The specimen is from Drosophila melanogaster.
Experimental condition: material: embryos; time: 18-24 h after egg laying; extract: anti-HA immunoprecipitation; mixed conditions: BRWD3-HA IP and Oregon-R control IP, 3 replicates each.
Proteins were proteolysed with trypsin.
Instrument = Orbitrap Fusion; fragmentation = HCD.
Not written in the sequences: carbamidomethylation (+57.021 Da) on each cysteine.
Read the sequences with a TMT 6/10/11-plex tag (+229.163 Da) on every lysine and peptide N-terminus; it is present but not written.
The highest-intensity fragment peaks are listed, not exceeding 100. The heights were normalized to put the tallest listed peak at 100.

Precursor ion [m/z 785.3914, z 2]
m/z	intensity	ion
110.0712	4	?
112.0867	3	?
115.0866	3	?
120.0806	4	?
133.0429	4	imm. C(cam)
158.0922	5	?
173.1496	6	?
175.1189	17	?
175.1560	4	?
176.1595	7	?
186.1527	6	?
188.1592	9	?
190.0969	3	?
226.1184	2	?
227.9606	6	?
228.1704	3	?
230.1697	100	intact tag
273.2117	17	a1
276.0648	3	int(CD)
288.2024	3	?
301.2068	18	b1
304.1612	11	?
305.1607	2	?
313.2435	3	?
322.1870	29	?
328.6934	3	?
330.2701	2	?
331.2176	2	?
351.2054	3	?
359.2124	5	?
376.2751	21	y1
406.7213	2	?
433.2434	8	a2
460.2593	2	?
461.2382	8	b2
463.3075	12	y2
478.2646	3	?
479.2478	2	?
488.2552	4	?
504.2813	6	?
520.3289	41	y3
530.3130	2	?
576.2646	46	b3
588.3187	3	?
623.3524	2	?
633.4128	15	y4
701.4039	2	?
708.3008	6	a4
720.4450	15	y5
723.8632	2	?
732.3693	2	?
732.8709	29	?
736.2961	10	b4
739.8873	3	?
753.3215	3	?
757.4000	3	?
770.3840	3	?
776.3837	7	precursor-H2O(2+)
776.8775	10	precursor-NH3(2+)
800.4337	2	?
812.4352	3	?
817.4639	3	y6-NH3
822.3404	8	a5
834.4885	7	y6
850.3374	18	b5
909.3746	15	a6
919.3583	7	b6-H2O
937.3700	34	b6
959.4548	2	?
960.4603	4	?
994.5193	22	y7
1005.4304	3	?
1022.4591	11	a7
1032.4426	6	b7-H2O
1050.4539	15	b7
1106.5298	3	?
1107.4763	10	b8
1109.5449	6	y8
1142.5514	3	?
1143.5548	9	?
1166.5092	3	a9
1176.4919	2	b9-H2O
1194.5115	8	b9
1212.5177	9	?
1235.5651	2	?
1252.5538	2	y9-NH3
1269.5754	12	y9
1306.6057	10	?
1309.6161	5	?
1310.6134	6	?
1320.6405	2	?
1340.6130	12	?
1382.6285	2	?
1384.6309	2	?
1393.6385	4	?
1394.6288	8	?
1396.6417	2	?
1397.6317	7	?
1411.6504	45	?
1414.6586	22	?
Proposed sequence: ACDCNSIGSK
Posterior probability: 0.99
Lower-ranked matches: nothing close
Molecular formula: C57[13C]8H110N16[15N]2O22S2
Calculated monoisotopic mass: 1568.7693 Da
Precursor mass error: -0.6 ppm
Share of listed intensity explained: 58%
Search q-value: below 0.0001
Source protein: Laminin subunit beta-1 (LanB1, P11046)
Position in protein: 836-845
Protein's organism: Drosophila melanogaster
Measured neutral mass: 1568.768 Da
Stretches of unproven order: none